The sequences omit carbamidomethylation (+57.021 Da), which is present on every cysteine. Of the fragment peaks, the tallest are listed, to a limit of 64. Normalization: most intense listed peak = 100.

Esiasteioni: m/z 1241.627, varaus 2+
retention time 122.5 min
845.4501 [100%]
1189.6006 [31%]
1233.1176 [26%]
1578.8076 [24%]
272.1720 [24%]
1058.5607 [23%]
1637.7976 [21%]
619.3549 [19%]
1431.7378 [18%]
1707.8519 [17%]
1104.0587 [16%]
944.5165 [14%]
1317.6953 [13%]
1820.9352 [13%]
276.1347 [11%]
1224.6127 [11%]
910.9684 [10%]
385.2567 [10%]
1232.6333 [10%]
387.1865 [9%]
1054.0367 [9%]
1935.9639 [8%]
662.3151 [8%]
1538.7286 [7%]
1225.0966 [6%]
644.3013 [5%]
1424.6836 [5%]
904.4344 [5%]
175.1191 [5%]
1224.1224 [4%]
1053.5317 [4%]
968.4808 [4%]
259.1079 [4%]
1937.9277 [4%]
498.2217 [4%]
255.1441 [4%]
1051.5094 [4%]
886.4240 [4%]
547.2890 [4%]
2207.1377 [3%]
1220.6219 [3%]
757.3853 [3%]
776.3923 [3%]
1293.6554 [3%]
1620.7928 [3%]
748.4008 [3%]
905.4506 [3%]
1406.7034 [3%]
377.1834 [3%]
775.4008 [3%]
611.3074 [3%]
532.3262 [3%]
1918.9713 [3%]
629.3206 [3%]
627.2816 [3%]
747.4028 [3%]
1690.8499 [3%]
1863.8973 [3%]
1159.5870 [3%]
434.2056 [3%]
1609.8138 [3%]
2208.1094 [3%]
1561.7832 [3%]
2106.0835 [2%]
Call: FQTGLDLEFNKMNVPESFLPR
Certainty: high, 99%
Mods: none; Theoretical neutral mass: 2481.2362 Da; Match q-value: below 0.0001; Observed mass: 2481.239 Da
Labelled peaks: y(1) at 175.1191; y(2) at 272.1720; y(3) at 385.2567; y(4) at 532.3262; y(5) at 619.3549; y(6) at 748.4008; y(7) at 845.4501; y(8) at 944.5165; y(9) at 1058.5607; y(10) at 1189.6006; y(11) at 1317.6953; y(12) at 1431.7378; y(13) at 1578.8076; y(14) at 1707.8519; y(15) at 1820.9352; y(15)++ at 910.9684; y(16) at 1935.9639; y(16)++ at 968.4808; y(18) at 2106.0835; y(18)++ at 1053.5317; y(19) at 2207.1377; y(19)++ at 1104.0587; b(2) at 276.1347; b(3) at 377.1834; b(4) at 434.2056; b(5) at 547.2890; b(6) at 662.3151; b(7) at 775.4008; b(8) at 904.4344; b(9) at 1051.5094; b(11) at 1293.6554; b(12) at 1424.6836; b(13) at 1538.7286; b(14) at 1637.7976; b(16) at 1863.8973; y(2)-NH3 at 255.1441; y(13)-NH3 at 1561.7832; y(20)-NH3++ at 1159.5870; b(2)-NH3 at 259.1079; b(6)-H2O at 644.3013; b(7)-H2O at 757.3853; b(8)-H2O at 886.4240; b(14)-NH3 at 1620.7928; a(7) at 747.4028; a(14) at 1609.8138; p-H2O++ at 1232.6333; p-NH3++ at 1233.1176; internal TGLD at 387.1865; y(18)++ isotope at 1054.0367

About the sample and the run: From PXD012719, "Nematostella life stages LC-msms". The sample material stems from Nematostella vectensis. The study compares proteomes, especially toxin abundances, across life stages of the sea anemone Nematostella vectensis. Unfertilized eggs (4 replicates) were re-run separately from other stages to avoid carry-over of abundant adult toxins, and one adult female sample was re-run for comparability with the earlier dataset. For digestion, trypsin was used. Instrument used: Q Exactive. Fragmentation used: HCD.